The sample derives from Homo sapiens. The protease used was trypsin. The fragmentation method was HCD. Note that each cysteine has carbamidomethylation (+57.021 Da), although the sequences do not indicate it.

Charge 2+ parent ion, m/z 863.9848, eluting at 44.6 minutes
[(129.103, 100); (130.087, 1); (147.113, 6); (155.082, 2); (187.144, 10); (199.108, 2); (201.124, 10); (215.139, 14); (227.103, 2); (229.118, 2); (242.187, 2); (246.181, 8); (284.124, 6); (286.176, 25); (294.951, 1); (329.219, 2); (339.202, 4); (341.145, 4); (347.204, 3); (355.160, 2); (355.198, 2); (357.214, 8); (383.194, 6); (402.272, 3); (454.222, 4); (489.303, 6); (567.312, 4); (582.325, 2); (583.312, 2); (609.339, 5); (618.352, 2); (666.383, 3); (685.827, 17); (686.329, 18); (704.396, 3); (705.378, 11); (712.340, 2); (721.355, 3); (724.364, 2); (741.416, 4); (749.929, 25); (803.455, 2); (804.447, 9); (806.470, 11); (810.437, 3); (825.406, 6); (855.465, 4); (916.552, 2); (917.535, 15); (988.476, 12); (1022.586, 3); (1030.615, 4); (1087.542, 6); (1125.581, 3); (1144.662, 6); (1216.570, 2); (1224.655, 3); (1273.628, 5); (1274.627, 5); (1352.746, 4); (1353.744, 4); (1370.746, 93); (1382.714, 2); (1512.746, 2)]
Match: DIKPENILVSQ(+0.98)SGVVK
Confidence: 99%
Lower-ranked matches: -
Molecular formula: C76H131N19O26
Error: +2.2 ppm
Matched intensity: 68%
Cleavages seen: 14 of 15
From protein: Cyclin-dependent kinase-like 2 (CDKL2, Q92772)
Position in protein: 126-141
Measured neutral mass: 1725.955 Da
Order not fixed by the main ion series: P4-E5
Peak identities:
129.103: y1-H2O
1370.746: y13
749.929: y14++
917.535: y9
806.470: y15++
705.378: y7
201.124: a2
804.447: y8
357.214: b3
246.181: y2
489.303: y5
1144.662: y11
147.113: y1
855.465: precursor-NH3++
339.202: b3-H2O
741.416: y14-NH3++
1030.615: y10
567.312: internal-PENIL
341.145: internal-PEN
1353.744: y13-H2O M+1
1352.746: y13-H2O
666.383: internal-PENILV
402.272: y4
810.437: b7
1022.586: b9
229.118: b2
227.103: internal-PE
583.312: b5
618.352: y6
242.187: internal-IK
199.108: internal-PE-CO
355.198: internal-KPE
329.219: a3
1382.714: b13
130.087: y1-NH3